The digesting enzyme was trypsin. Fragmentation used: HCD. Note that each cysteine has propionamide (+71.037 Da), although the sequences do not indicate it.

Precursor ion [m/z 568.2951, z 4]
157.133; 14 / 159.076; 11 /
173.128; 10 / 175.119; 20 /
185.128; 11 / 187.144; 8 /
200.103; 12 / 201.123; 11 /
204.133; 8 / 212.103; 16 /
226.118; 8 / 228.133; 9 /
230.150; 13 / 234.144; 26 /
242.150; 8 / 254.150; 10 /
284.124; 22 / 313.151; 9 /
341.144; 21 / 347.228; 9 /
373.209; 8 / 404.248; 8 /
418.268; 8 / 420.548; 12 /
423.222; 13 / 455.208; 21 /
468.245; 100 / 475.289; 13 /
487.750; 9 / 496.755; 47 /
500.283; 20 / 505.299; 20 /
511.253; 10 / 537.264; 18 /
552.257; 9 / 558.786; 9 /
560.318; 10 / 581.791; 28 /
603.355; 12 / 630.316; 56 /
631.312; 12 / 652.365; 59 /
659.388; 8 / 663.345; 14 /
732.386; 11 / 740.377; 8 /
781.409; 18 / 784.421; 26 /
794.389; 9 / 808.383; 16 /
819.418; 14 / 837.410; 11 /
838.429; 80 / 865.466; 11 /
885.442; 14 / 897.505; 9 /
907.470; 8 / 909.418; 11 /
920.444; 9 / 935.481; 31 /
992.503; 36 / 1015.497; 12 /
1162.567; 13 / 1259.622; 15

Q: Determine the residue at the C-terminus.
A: The residue is lysine (K).

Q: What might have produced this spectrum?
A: ASLTKPADLNPPEKGQAEFEK (secure)

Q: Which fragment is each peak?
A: 159.076 b2, 242.150 b5-H2O^2, 254.150 b3-H2O, 284.124 int PAD, 373.209 b4, 420.548 y11^3, 423.222 y3, 511.253 int PADLN, 581.791 y10^2, 630.316 y11^2, 652.365 b7-NH3, 784.421 b8, 808.383 y7, 885.442 y16^2, 897.505 b9, 1162.567 y10, 1259.622 y11

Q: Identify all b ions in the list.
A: b2, b4, b8 and b9.

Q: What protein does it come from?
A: Nucleoside-diphosphate kinase (PANT1444_LOCUS7140, A0A7S0EGH4, Phaeocystis antarctica), residues 283 to 303.